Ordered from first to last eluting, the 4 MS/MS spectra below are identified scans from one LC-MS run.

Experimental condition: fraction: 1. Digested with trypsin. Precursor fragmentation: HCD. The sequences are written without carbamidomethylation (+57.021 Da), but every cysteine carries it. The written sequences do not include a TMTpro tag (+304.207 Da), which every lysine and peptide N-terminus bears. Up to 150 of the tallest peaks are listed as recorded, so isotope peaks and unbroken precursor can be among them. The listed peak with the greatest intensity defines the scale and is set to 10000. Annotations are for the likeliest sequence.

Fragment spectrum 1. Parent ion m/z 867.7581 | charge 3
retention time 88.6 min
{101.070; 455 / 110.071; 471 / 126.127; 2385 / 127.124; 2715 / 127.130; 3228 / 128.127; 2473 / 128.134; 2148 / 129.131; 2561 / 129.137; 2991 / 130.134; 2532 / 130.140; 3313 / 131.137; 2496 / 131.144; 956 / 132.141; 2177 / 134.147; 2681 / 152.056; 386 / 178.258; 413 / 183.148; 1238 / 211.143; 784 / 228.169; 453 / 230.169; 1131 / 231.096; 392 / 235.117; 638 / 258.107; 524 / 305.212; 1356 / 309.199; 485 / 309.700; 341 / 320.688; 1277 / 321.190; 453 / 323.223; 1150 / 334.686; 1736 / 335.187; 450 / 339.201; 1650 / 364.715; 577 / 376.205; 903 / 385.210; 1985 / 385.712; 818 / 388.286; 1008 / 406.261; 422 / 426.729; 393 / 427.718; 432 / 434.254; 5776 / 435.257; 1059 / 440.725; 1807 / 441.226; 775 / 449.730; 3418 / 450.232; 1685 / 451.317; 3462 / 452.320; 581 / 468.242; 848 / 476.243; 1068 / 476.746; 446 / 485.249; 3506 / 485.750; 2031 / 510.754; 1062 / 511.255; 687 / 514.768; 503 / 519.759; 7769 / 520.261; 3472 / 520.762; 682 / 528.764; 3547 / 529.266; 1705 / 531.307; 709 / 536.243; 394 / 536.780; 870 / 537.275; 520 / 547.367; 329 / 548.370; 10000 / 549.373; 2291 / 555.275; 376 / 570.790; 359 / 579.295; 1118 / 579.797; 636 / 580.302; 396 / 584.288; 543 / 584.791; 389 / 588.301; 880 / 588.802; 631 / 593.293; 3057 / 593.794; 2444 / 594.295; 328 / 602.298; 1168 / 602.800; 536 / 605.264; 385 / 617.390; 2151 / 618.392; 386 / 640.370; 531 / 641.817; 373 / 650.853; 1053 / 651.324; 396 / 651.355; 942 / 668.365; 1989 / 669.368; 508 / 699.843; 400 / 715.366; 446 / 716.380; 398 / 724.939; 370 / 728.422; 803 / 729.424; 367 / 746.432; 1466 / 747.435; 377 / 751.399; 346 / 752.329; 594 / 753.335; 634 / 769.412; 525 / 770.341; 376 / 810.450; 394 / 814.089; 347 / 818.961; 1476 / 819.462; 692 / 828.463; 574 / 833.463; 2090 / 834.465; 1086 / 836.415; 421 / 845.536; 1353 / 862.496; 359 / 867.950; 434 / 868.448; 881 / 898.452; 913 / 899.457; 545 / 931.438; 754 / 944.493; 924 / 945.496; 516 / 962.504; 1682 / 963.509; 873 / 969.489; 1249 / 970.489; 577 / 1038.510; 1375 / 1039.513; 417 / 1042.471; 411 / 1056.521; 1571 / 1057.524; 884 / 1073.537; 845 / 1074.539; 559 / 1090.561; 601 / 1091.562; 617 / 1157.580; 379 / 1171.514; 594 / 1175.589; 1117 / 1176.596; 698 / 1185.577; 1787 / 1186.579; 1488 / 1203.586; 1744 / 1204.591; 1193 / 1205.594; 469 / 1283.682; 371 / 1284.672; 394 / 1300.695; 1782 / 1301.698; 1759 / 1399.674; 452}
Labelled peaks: 451.317 y1 +K | 548.370 y2 +P | 715.366 y3 +S[Phospho] | 931.438 y5 +SE | 699.843 y9^2+ | 434.254 b1 +E | 531.307 b2 +P | 668.365 b3 +H | 334.686 b3^2+ | 769.412 b4 +T | 385.210 b4^2+ | 898.452 b5 +E | 449.730 b5^2+ | 969.489 b6 +A | 485.249 b6^2+ | 1056.521 b7 +S | 528.764 b7^2+ | 1203.586 b8 +F | 602.298 b8^2+ | 617.390 y3-98 | 309.199 y3-98^2+ | 746.432 y4-98 | 833.463 y5-98 | 962.504 y6-98 | 1042.471 y6-18 | 1090.561 y7-98 | 1171.514 y7-17 | 1300.695 y9-98 | 650.853 y9-98^2+ | 751.399 b4-18 | 376.205 b4-18^2+ | 440.725 b5-18^2+ | 476.243 b6-18^2+ | 1038.510 b7-18 | 519.759 b7-18^2+ | 1185.577 b8-18 | 593.293 b8-18^2+ | 641.817 b9-18^2+ | 406.261 a1 | 640.370 a3 | 1175.589 a8 | 183.148 internal PL-28 | 211.143 internal PL | 231.096 internal TE | 235.117 internal PH | 258.107 internal QE | 339.201 internal PLQ | 468.242 internal PLQE | 536.243 internal PHTEA | 555.275 internal PLQES | 101.070 Imm-Q | 110.071 Imm-H | 305.212 intact tag | 126.127 tag reporter | 127.124 tag reporter | 127.130 tag reporter | 128.127 tag reporter | 128.134 tag reporter | 129.131 tag reporter | 129.137 tag reporter | 130.134 tag reporter | 130.140 tag reporter | 131.137 tag reporter | 131.144 tag reporter | 132.141 tag reporter | 134.147 tag reporter | 309.700 y3-98^2+ iso1 | 335.187 b3^2+ iso1 | 385.712 b4^2+ iso1 | 435.257 b1 iso1 | 441.226 b5-18^2+ iso1 | 450.232 b5^2+ iso1 | 452.320 y1 iso1 | 476.746 b6-18^2+ iso1 | 485.750 b6^2+ iso1 | 520.261 b7-18^2+ iso1 | 520.762 b7-18^2+ iso2 | 529.266 b7^2+ iso1 | 549.373 y2 iso1 | 593.794 b8-18^2+ iso1 | 594.295 b8-18^2+ iso2 | 602.800 b8^2+ iso1 | 618.392 y3-98 iso1 | 651.355 y9-98^2+ iso1 | 669.368 b3 iso1 | 747.435 y4-98 iso1 | 834.465 y5-98 iso1 | 899.457 b5 iso1 | 963.509 y6-98 iso1 | 970.489 b6 iso1 | 1039.513 b7-18 iso1 | 1057.524 b7 iso1 | 1091.562 y7-98 iso1 | 1176.596 a8 iso1 | 1186.579 b8-18 iso1 | 1204.591 b8 iso1 | 1205.594 b8 iso2 | 1301.698 y9-98 iso1
Assignment: EPHTEASFPLQESES[Phospho]PK
Confidence in the match: 0.99
Close rivals: -
Error: -5.1 ppm; Cleavages seen: 12 of 16

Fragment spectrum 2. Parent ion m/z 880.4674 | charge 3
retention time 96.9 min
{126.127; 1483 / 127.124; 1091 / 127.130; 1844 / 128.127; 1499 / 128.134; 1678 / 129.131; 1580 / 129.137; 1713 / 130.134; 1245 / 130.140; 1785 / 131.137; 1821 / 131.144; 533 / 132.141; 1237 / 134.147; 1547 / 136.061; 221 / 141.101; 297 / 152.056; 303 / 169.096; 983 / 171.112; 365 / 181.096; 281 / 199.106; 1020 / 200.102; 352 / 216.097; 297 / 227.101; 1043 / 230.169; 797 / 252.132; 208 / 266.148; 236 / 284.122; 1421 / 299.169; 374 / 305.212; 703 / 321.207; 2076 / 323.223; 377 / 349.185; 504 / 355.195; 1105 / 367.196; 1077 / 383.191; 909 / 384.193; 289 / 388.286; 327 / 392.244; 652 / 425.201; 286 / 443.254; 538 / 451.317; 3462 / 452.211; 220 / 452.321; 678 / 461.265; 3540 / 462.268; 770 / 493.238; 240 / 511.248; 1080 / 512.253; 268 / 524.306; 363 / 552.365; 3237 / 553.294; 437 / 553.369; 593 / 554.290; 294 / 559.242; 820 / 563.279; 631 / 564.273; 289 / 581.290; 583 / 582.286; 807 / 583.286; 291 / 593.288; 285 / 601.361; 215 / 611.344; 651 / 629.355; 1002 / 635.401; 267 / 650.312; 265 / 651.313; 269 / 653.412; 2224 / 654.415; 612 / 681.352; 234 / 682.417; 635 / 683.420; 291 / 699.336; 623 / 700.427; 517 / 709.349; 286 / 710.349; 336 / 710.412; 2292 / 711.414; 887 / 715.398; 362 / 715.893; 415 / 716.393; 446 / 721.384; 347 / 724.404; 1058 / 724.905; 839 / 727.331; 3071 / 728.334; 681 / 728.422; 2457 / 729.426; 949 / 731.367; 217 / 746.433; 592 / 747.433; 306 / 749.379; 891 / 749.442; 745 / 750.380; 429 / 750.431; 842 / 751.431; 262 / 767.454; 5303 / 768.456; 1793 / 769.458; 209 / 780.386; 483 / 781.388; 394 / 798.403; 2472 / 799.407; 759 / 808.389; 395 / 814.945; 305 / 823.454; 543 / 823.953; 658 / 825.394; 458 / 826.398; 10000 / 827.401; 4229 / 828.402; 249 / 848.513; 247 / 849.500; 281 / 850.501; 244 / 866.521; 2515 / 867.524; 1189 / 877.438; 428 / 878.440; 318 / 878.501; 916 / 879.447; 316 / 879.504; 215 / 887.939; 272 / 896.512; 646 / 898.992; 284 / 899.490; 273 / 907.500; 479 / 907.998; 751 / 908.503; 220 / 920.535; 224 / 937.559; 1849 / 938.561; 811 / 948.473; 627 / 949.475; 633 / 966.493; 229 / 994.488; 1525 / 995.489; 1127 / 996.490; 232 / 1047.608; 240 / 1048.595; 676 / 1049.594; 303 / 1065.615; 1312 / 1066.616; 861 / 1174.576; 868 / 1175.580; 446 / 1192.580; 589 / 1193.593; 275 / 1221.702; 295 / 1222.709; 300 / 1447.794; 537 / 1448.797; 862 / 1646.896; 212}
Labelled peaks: 451.317 y1 +K | 552.365 y2 +T | 653.412 y3 +T | 767.454 y4 +N | 866.521 y5 +V | 937.559 y6 +A | 1065.615 y7 +Q | 1221.702 y9 +GV | 1447.794 y11 +PE | 724.404 y11^2+ | 823.454 y13^2+ +PT | 907.500 y15^2+ +PA | 392.244 b1 +S | 559.242 b2 +S[Phospho] | 727.331 b4 +PA | 826.398 b5 +V | 994.488 b7 +PA | 1192.580 b9 +PT | 635.401 y3-18 | 749.442 y4-18 | 750.431 y4-17 | 848.513 y5-18 | 849.500 y5-17 | 920.535 y6-17 | 1047.608 y7-18 | 1048.595 y7-17 | 524.306 y7-18^2+ | 715.398 y11-18^2+ | 715.893 y11-17^2+ | 814.945 y13-17^2+ | 898.992 y15-17^2+ | 461.265 b2-98 | 629.355 b4-98 | 728.422 b5-98 | 808.389 b5-18 | 896.512 b7-98 | 1174.576 b9-18 | 699.336 a4 | 798.403 a5 | 966.493 a7 | 141.101 internal PA-28 | 169.096 internal PA | 171.112 internal AV | 181.096 internal PT-18 | 199.106 internal PT | 200.102 internal QA | 216.097 internal NT | 227.101 internal PE | 266.148 internal PAP | 284.122 internal PEG | 299.169 internal VQA | 367.196 internal PAPT | 383.191 internal PEGV | 425.201 internal PTPE | 511.248 internal PEGVQ | 581.290 internal PTPEGV | 582.286 internal PEGVQA | 593.288 internal PAPTPE | 305.212 intact tag | 126.127 tag reporter | 127.124 tag reporter | 127.130 tag reporter | 128.127 tag reporter | 128.134 tag reporter | 129.131 tag reporter | 129.137 tag reporter | 130.134 tag reporter | 130.140 tag reporter | 131.137 tag reporter | 131.144 tag reporter | 132.141 tag reporter | 134.147 tag reporter | 384.193 internal PEGV iso1 | 452.321 y1 iso1 | 462.268 b2-98 iso1 | 512.253 internal PEGVQ iso1 | 553.369 y2 iso1 | 583.286 internal PEGVQA iso1 | 654.415 y3 iso1 | 716.393 y11-17^2+ iso1 | 724.905 y11^2+ iso1 | 728.334 b4 iso1 | 729.426 b5-98 iso1 | 751.431 y4-17 iso1 | 768.456 y4 iso1 | 769.458 y4 iso2 | 799.407 a5 iso1 | 823.953 y13^2+ iso1 | 827.401 b5 iso1 | 828.402 b5 iso2 | 850.501 y5-17 iso1 | 867.524 y5 iso1 | 899.490 y15-17^2+ iso1 | 907.998 y15^2+ iso1 | 908.503 y15^2+ iso2 | 938.561 y6 iso1 | 995.489 b7 iso1 | 996.490 b7 iso2 | 1049.594 y7-17 iso1 | 1066.616 y7 iso1 | 1175.580 b9-18 iso1 | 1193.593 b9 iso1 | 1222.709 y9 iso1 | 1448.797 y11 iso1
Assignment: SS[Phospho]PAVPAPTPEGVQAVNTTK
Confidence in the match: 0.99
Close rivals: -
Error: -2.3 ppm; Cleavages seen: 14 of 19; Cleavage: one end was not made by the enzyme

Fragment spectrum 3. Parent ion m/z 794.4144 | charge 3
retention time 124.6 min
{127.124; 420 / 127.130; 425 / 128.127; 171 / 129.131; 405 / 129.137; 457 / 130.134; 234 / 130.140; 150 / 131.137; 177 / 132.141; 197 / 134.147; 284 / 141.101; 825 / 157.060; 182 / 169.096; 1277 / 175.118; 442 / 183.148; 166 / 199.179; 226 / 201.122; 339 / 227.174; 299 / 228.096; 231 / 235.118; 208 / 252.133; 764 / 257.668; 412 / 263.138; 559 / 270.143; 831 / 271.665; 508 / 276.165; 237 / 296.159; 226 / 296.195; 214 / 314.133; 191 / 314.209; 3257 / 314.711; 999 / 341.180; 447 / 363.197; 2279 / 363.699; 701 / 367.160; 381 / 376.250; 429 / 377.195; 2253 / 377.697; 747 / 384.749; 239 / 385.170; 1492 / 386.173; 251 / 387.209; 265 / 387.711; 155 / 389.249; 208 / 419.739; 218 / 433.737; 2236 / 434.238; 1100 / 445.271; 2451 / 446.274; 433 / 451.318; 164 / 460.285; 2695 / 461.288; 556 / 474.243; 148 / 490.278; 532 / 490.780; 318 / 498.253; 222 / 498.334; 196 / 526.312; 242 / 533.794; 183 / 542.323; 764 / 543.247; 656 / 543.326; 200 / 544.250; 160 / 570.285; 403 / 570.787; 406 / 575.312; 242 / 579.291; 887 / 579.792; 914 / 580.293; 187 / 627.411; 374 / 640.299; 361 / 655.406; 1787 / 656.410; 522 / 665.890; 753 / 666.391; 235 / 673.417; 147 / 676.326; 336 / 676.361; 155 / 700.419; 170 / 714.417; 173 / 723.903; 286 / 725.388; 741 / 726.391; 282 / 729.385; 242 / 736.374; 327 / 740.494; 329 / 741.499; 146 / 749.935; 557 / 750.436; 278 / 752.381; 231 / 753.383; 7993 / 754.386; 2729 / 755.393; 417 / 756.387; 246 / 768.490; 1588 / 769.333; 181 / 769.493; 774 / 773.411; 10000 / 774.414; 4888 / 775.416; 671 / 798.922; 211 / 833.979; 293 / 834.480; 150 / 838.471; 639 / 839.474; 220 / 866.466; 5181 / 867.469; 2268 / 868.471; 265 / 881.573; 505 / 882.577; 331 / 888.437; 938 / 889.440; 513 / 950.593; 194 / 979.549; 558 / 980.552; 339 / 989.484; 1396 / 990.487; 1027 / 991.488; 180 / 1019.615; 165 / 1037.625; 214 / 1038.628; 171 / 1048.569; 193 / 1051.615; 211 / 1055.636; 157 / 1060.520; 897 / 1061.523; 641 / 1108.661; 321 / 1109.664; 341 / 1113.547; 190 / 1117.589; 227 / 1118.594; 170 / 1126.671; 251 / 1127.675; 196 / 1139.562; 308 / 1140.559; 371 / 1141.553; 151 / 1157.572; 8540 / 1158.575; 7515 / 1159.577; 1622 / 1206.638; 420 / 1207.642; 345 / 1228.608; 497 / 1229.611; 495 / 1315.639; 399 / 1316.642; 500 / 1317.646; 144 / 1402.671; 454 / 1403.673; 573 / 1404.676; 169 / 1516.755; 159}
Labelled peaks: 175.118 y1 +R | 276.165 y2 +T | 389.249 y3 +I | 460.285 y4 +A | 575.312 y5 +D | 676.361 y6 +T | 773.411 y7 +P | 387.209 y7^2+ | 888.437 y8 +D | 989.484 y9 +T | 1060.520 y10 +A | 1157.572 y11 +P | 579.291 y11^2+ | 1228.608 y12 +A | 1315.639 y13 +S | 1402.671 y14 +S | 376.250 b1 +A | 543.247 b2 +S[Phospho] | 640.299 b3 +P | 753.383 b4 +L | 866.466 b5 +L | 979.549 b6 +L | 756.387 y7-17 | 1139.562 y11-18 | 570.285 y11-18^2+ | 445.271 b2-98 | 542.323 b3-98 | 655.406 b4-98 | 768.490 b5-98 | 881.573 b6-98 | 1048.569 b7-18 | 1055.636 b8-98 | 1126.671 b9-98 | 1206.638 b9-18 | 725.388 a4 | 838.471 a5 | 141.101 internal AP-28 | 169.096 internal AP | 199.179 internal LL-28 | 201.122 internal LS | 227.174 internal LL | 252.133 internal PAT-18 | 270.143 internal PAT | 314.133 internal TDP | 341.180 internal APAT | 385.170 internal PATD | 498.253 internal PTDAI | 127.124 tag reporter | 127.130 tag reporter | 128.127 tag reporter | 129.131 tag reporter | 129.137 tag reporter | 130.134 tag reporter | 130.140 tag reporter | 131.137 tag reporter | 132.141 tag reporter | 134.147 tag reporter | 386.173 internal PATD iso1 | 387.711 y7^2+ iso1 | 446.274 b2-98 iso1 | 461.288 y4 iso1 | 543.326 b3-98 iso1 | 544.250 b2 iso1 | 570.787 y11-18^2+ iso1 | 579.792 y11^2+ iso1 | 580.293 y11^2+ iso2 | 656.410 b4-98 iso1 | 726.391 a4 iso1 | 754.386 b4 iso1 | 755.393 b4 iso2 | 769.493 b5-98 iso1 | 774.414 y7 iso1 | 775.416 y7 iso2 | 839.474 a5 iso1 | 867.469 b5 iso1 | 868.471 b5 iso2 | 882.577 b6-98 iso1 | 889.440 y8 iso1 | 980.552 b6 iso1 | 990.487 y9 iso1 | 991.488 y9 iso2 | 1061.523 y10 iso1 | 1127.675 b9-98 iso1 | 1140.559 y11-18 iso1 | 1141.553 y11-18 iso2 | 1158.575 y11 iso1 | 1159.577 y11 iso2 | 1207.642 b9-18 iso1 | 1229.611 y12 iso1 | 1316.642 y13 iso1 | 1317.646 y13 iso2 | 1403.673 y14 iso1 | 1404.676 y14 iso2
Assignment: AS[Phospho]PLLLSSAPATDPTDAITR
Confidence in the match: 0.99
Close rivals: -
Error: +0.1 ppm; Cleavages seen: 19 of 19

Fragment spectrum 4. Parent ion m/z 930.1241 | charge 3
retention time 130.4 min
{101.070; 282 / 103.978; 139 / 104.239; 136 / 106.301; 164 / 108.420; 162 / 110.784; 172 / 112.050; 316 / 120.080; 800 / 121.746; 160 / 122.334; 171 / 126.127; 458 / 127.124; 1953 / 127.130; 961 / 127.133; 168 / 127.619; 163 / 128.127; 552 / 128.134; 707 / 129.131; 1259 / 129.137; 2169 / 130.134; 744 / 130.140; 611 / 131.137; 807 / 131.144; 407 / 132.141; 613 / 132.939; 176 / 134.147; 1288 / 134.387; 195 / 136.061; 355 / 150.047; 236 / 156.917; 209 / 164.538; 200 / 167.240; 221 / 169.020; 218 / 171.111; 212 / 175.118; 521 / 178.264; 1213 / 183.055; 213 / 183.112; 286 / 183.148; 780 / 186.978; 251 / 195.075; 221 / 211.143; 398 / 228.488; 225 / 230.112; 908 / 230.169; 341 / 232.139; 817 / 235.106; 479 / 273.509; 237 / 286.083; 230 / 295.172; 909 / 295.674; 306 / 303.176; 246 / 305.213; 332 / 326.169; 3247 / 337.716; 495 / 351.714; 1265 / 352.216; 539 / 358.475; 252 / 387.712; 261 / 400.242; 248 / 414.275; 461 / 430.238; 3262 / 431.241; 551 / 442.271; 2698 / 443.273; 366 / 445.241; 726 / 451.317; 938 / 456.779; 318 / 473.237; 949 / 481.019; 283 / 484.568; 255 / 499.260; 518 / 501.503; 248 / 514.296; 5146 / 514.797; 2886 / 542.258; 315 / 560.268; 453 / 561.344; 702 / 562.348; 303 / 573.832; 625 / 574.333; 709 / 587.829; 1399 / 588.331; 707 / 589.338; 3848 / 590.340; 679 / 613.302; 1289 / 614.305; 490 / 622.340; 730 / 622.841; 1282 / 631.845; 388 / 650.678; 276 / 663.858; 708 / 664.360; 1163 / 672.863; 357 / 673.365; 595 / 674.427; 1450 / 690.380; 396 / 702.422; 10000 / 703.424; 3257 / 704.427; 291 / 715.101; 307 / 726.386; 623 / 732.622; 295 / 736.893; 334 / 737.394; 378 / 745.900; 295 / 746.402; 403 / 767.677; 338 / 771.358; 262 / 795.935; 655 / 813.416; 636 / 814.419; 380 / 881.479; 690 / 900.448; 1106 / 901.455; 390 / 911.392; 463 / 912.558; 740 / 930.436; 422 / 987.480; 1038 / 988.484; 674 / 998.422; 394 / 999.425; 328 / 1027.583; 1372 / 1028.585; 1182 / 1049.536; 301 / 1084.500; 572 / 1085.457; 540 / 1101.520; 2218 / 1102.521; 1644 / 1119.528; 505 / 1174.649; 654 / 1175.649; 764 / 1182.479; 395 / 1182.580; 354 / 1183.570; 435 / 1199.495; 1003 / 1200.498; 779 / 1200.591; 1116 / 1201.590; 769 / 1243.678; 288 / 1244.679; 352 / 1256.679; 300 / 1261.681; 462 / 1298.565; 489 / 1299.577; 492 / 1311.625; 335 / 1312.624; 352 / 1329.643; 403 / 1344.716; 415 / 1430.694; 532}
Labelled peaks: 175.118 y1 +R | 232.139 y2 +G | 430.238 y4 +PT | 911.392 y8 | 998.422 y9 +S | 1085.457 y10 +S | 1199.495 y11 +N | 1298.565 y12 +V | 442.271 b1 +H | 589.338 b2 +F | 295.172 b2^2+ | 702.422 b3 +L | 351.714 b3^2+ | 400.242 b4^2+ +P | 912.558 b5 +L | 456.779 b5^2+ | 1027.583 b6 +D | 514.296 b6^2+ | 1174.649 b7 +F | 587.829 b7^2+ | 1261.681 b8 +S | 745.900 b10^2+ +TQ | 499.260 y5-98 | 613.302 y6-98 | 726.386 y7-98 | 813.416 y8-98 | 900.448 y9-98 | 987.480 y10-98 | 1101.520 y11-98 | 1182.479 y11-17 | 1200.591 y12-98 | 1243.678 b8-18 | 622.340 b8-18^2+ | 1344.716 b9-18 | 672.863 b9-18^2+ | 736.893 b10-18^2+ | 414.275 a1 | 561.344 a2 | 674.427 a3 | 183.148 internal LP-28 | 211.143 internal LP | 230.112 internal TQ | 235.106 internal FS | 326.169 internal PLD | 473.237 internal PLDF | 560.268 internal PLDFS | 101.070 Imm-Q | 120.080 Imm-F | 305.213 intact tag | 126.127 tag reporter | 127.124 tag reporter | 127.130 tag reporter | 127.133 tag reporter | 128.127 tag reporter | 128.134 tag reporter | 129.131 tag reporter | 129.137 tag reporter | 130.134 tag reporter | 130.140 tag reporter | 131.137 tag reporter | 131.144 tag reporter | 132.141 tag reporter | 134.147 tag reporter | 295.674 b2^2+ iso1 | 352.216 b3^2+ iso1 | 431.241 y4 iso1 | 443.273 b1 iso1 | 514.797 b6^2+ iso1 | 562.348 a2 iso1 | 588.331 b7^2+ iso1 | 590.340 b2 iso1 | 614.305 y6-98 iso1 | 703.424 b3 iso1 | 704.427 b3 iso2 | 737.394 b10-18^2+ iso1 | 746.402 b10^2+ iso1 | 814.419 y8-98 iso1 | 901.455 y9-98 iso1 | 988.484 y10-98 iso1 | 999.425 y9 iso1 | 1028.585 b6 iso1 | 1102.521 y11-98 iso1 | 1175.649 b7 iso1 | 1200.498 y11 iso1 | 1201.590 y12-98 iso1 | 1244.679 b8-18 iso1 | 1299.577 y12 iso1
Assignment: HFLPLDFSTQVNSSSLNS[Phospho]PTGR
Confidence in the match: 0.99
Close rivals: -
Error: -1.8 ppm; Cleavages seen: 16 of 21